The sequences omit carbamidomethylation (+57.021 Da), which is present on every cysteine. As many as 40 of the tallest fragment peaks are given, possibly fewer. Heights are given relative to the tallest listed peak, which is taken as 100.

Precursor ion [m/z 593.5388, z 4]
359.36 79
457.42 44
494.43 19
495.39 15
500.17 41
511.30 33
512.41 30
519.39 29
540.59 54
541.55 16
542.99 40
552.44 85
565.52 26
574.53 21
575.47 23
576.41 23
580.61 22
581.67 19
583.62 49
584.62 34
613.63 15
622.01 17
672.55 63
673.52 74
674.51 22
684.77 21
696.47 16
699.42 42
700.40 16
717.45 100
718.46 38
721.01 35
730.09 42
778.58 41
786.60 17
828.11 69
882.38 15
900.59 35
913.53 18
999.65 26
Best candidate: ALDDHTFEVTLSEPVPYFYK (strong)
Chemical formula: C112H159N23O34; Monoisotopic mass: 2370.1420 Da; Precursor mass error: -6.7 ppm; Intensity explained: 49%; Bonds covered: 7 of 19; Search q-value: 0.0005; Precursor neutral mass: 2370.126 Da; Order not shown by the fragments: A1-H5, T6-F7, E8-V9, T10-E13, P16-Y17, F18-K20
Assigned peaks: 359.36 y5++, 457.42 y3, 552.44 b5, 565.52 b10++ or y9++, 622.01 y10++ or b11++, 672.55 y11++, 699.42 y5-H2O, 700.40 y5-H2O iso1, 717.45 y5, 718.46 y5 iso1, 730.09 b13++ or y18+++, 778.58 b14++, 786.60 y13++, 828.11 b15++, 913.53 y7

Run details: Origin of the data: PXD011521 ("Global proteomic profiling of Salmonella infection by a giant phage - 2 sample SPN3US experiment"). The protein sample was treated with trypsin for digestion. The spectra were recorded on LTQ Orbitrap Velos. Low-resolution MS/MS; allow 0.5 m/z on fragment masses.